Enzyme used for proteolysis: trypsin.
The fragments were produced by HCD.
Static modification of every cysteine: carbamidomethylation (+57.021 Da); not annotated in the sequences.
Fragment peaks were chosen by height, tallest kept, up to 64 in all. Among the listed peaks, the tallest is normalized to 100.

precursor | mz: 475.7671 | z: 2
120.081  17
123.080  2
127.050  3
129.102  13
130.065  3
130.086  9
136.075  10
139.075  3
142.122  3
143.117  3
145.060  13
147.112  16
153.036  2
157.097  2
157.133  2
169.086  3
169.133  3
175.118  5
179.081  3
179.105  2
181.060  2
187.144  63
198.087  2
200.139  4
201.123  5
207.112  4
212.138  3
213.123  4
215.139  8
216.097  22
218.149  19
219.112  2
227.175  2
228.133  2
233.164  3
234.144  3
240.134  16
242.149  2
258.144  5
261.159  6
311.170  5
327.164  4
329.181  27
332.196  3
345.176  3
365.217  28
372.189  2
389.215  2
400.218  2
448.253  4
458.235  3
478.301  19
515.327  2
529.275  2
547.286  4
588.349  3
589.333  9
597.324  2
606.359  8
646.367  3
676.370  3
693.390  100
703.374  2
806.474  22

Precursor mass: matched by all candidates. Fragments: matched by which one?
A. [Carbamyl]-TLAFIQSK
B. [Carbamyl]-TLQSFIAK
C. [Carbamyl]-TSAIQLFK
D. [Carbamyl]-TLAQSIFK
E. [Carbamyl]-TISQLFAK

Option: E; peptide: [Carbamyl]-TISQLFAK.

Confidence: firm, 99%
Peak annotations:
y1: 147.112
y2: 218.149
y3: 365.217
y4: 478.301
y5: 606.359
y6: 693.390
y7: 806.474
b1: 145.060
b2: 258.144
b3: 345.176
y1-18: 129.102
y1-17: 130.086
y2-18: 200.139
y2-17: 201.123
y5-17: 589.333
y6-17: 676.370
b2-18: 240.134
b3-18: 327.164
internal SQ-18: 198.087
internal SQ: 216.097
internal FA: 219.112
internal LF-28: 233.164
internal QL: 242.149
internal LF: 261.159
internal ISQ-18: 311.170
internal ISQ: 329.181
internal LFA: 332.196
internal QLF: 389.215
imm F: 120.081